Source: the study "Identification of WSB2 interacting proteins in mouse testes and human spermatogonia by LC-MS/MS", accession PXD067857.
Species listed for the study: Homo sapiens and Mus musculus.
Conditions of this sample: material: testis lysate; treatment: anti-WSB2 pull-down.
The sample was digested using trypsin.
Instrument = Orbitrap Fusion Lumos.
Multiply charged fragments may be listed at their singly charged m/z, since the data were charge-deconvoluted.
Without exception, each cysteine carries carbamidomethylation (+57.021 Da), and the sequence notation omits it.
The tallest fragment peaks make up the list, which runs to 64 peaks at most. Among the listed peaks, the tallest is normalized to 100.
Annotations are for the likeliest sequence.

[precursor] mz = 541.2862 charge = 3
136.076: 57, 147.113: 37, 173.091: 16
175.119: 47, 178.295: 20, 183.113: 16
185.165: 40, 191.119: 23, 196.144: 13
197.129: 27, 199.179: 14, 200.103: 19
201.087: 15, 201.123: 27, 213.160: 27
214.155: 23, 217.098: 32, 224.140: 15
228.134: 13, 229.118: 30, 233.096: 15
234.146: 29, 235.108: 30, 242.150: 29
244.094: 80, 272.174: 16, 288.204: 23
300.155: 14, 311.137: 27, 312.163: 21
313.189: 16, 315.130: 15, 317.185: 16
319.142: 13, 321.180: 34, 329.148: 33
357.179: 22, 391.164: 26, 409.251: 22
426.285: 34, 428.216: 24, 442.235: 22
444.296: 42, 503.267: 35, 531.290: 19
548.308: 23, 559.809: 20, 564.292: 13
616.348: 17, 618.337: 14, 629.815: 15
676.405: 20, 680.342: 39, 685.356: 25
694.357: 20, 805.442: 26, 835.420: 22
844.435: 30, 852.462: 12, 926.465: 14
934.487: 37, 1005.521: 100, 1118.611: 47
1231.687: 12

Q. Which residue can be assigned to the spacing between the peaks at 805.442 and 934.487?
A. With a residue mass of 129.043, glutamate (E) matches the gap of 129.045.

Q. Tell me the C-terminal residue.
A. Lysine (K).

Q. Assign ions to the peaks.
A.
| m/z | ion |
|---|---|
| 147.11 | y1 |
| 234.15 | y2 |
| 321.18 | y3 |
| 548.31 | y5 |
| 676.41 | y6 |
| 805.44 | y7 |
| 934.49 | y8 |
| 1005.52 | y9 |
| 503.27 | y9++ |
| 1118.61 | y10 |
| 559.81 | y10++ |
| 1231.69 | y11 |
| 616.35 | y11++ |
| 391.16 | b3 |
| 235.11 | a2 |
| 357.18 | int. DQL |

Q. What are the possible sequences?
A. FDQLLAEEKNISSK
ID confidence: high, 99%

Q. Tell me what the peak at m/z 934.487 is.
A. At m/z 934.487: y8, corresponding to the last 8 residues (EEKNISSK), charge 1+.

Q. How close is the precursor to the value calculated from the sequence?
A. The calculated m/z comes out at 541.2859, for an error of +0.5 ppm.

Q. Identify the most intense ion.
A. m/z 1005.521 is assigned as y9, that is, the last 9 residues (AEEKNISSK), charge 1+.

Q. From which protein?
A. Myosin-11 (MYH11, P35749, Homo sapiens), residues 1453 to 1466 (shared; other genes: 1).